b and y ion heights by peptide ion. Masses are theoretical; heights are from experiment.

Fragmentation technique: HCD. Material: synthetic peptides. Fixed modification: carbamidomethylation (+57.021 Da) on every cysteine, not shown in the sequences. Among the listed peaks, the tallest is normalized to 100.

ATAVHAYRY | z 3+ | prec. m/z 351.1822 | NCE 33
173.09/27.0 b2
182.08/4.0 y1
338.18/12.0 y2
355.17/83.0 y5^2+
404.71/7.0 y6^2+
440.23/4.0 y7^2+
490.75/2.0 y8^2+
501.25/25.0 y3
572.28/100.0 y4
709.34/60.0 y5
808.41/13.0 y6
879.45/2.0 y7

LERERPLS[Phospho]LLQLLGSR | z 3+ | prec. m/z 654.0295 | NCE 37
175.12/39.0 y1
319.17/32.0 y3
342.69/46.0 b5^2+
399.24/12.0 b3
432.26/36.0 y4
447.76/24.0 b7^2+
545.34/65.0 y5
673.40/100.0 y6
684.38/14.0 b5
708.37/26.0 b11^2+
786.48/74.0 y7
899.57/52.0 y8

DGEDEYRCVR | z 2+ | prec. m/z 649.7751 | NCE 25
175.12/5.0 y1
302.10/1.0 b3
377.19/7.0 y5^2+
434.22/1.0 y3
441.72/19.0 y6^2+
499.23/7.0 y7^2+
592.26/100.0 y9^2+
1124.43/3.0 b9

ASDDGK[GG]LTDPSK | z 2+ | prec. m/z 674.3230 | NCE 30
147.11/14.0 y1
159.08/10.0 b2
234.14/10.0 y2
274.10/4.0 b3
331.20/100.0 y3
389.13/9.0 b4
446.15/3.0 b5
446.22/20.0 y4
451.75/2.0 y7^2+
480.26/5.0 y8^2+
537.77/6.0 y9^2+
547.27/30.0 y5
595.29/13.0 y10^2+
638.80/15.0 y11^2+
660.36/44.0 y6
688.29/14.0 b6
801.37/11.0 b7
902.49/10.0 y7
959.52/21.0 y8
1017.45/20.0 b9
1074.54/12.0 y9
1189.57/10.0 y10
1201.53/2.0 b11

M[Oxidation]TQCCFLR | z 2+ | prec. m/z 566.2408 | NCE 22
175.12/44.0 y1
249.09/55.0 b2
288.20/25.0 y2
377.15/23.0 b3
378.17/3.0 y5^2+
435.27/25.0 y3
442.20/26.0 y6^2+
492.72/7.0 y7^2+
537.18/9.0 b4
595.30/45.0 y4
697.21/4.0 b5
755.33/94.0 y5
844.28/6.0 b6
883.39/100.0 y6
957.36/12.0 b7
984.44/24.0 y7

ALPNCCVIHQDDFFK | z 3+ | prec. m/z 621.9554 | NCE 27
147.11/3.6 y1
185.13/10.9 b2
294.18/1.8 y2
441.25/5.5 y3
468.71/3.6 y7^2+
556.28/3.6 y4
654.79/3.6 b11^2+
671.30/1.8 y5
734.82/12.7 y11^2+
791.84/23.6 y12^2+
799.36/5.5 y6
840.37/100.0 y13^2+
936.42/9.1 y7
1049.51/3.6 y8

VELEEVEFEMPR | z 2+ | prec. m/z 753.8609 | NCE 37
175.12/11.0 y1
229.12/100.0 b2
272.17/27.0 y2
342.20/10.0 b3
403.21/30.0 y3
471.24/7.0 b4
532.25/14.0 y4
600.29/4.0 b5
679.32/43.0 y5
808.37/48.0 y6
907.43/45.0 y7
1036.48/48.0 y8
1165.52/39.0 y9
1278.60/31.0 y10
1407.65/4.0 y11

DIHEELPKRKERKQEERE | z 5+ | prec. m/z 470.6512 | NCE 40
148.06/9.0 y1
229.12/2.0 b2
304.16/9.0 y2
366.18/13.0 b3
409.70/2.0 y6^2+
433.20/11.0 y3
463.25/5.0 y10^3+
487.75/5.0 y7^2+
495.22/8.0 b4
505.95/12.0 y11^3+
538.30/100.0 y12^3+
562.25/4.0 y4
576.00/19.0 y13^3+
616.32/7.0 y9^2+
619.01/24.0 y14^3+
624.26/12.0 b5
662.02/27.0 y15^3+
690.31/4.0 y5
818.40/4.0 y6

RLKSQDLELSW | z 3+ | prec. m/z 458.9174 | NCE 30
205.10/100.0 y1
243.16/1.0 b4^2+
270.19/8.0 b2
292.13/41.0 y2
307.19/3.0 b5^2+
364.71/15.0 b6^2+
398.29/4.0 b3
421.25/19.0 b7^2+
485.32/4.0 b4
485.77/29.0 b8^2+
542.31/18.0 b9^2+
585.83/7.0 b10^2+
613.38/6.0 b5
728.40/13.0 b6
841.49/9.0 b7
970.53/16.0 b8

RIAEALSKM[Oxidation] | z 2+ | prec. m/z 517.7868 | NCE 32
166.05/72.0 y1
270.19/1.0 b2
294.15/24.0 y2
341.23/3.0 b3
371.22/3.0 b7^2+
381.18/20.0 y3
435.26/3.0 b8^2+
470.27/15.0 b4
494.26/3.0 y4
541.31/31.0 b5
565.30/3.0 y5
654.39/90.0 b6
741.43/100.0 b7
765.38/1.0 y7
869.52/65.0 b8

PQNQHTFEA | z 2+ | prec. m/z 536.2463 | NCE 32
219.10/13.0 y2
226.12/52.0 b2
303.14/32.0 b5^2+
340.16/11.0 b3
353.67/100.0 b6^2+
366.17/9.0 y3
427.20/28.0 b7^2+
467.21/4.0 y4
468.22/18.0 b4
491.72/72.0 b8^2+
604.27/16.0 y5
605.28/36.0 b5
706.33/20.0 b6
846.37/21.0 y7
853.40/10.0 b7
974.43/11.0 y8

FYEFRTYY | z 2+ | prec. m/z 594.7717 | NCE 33
182.08/12.0 y1
311.14/10.0 b2
345.14/2.0 y2
440.18/2.0 b3
602.29/6.0 y4
743.35/3.0 b5
749.36/42.0 y5
844.40/4.0 b6
878.40/100.0 y6
1007.46/4.0 b7
1041.47/33.0 y7

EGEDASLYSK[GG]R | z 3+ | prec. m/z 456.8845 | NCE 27
175.12/7.0 y1
187.07/8.0 b2
252.65/8.0 y3^2+
316.11/3.0 b3
334.18/36.0 y4^2+
390.72/12.0 y5^2+
417.26/13.0 y2
431.14/2.0 b4
434.24/13.0 y6^2+
469.76/6.0 y7^2+
502.18/2.0 b5
504.29/87.0 y3
527.27/6.0 y8^2+
589.21/6.0 b6
591.79/2.0 y9^2+
620.30/2.0 y10^2+
667.35/100.0 y4
702.29/2.0 b7
780.44/12.0 y5
867.47/6.0 y6